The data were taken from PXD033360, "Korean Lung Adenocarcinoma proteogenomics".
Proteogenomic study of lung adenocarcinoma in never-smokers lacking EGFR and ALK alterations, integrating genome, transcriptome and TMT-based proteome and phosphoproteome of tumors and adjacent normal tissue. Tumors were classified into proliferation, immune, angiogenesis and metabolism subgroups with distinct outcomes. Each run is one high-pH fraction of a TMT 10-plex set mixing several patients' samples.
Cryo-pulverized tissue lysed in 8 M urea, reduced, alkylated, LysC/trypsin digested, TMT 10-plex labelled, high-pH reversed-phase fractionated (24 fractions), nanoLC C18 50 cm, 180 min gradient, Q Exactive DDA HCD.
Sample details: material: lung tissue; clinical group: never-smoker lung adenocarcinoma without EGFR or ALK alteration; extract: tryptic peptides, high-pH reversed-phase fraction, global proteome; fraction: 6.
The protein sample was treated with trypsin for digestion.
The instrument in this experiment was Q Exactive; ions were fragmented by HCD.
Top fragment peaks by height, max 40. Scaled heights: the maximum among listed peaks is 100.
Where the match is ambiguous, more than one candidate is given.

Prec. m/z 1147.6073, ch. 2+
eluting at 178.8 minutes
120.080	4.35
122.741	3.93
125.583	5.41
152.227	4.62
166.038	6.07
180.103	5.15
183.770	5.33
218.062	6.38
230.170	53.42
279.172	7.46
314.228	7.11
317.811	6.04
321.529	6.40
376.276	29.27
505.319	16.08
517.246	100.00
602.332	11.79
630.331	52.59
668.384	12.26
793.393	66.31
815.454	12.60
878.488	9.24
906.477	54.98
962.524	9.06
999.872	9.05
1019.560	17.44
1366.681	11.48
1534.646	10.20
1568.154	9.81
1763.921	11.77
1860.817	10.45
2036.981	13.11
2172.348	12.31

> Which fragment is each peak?
376.276 = y(1) +K[+229.1629] | 505.319 = y(2) +E | 668.384 = y(3) +Y | 815.454 = y(4) +F | 962.524 = y(5) +F | 517.246 = b(3) +[+229.1629]-DGD | 630.331 = b(4) +L | 793.393 = b(5) +Y | 906.477 = b(6) +I | 1019.560 = b(7) +L | 602.332 = a(4) | 878.488 = a(6) | 120.080 = Imm-F | 230.170 = cleaved tag

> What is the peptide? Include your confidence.
* [+229.1629]-DGDLYILAQNFFYEK[+229.1629] (99%)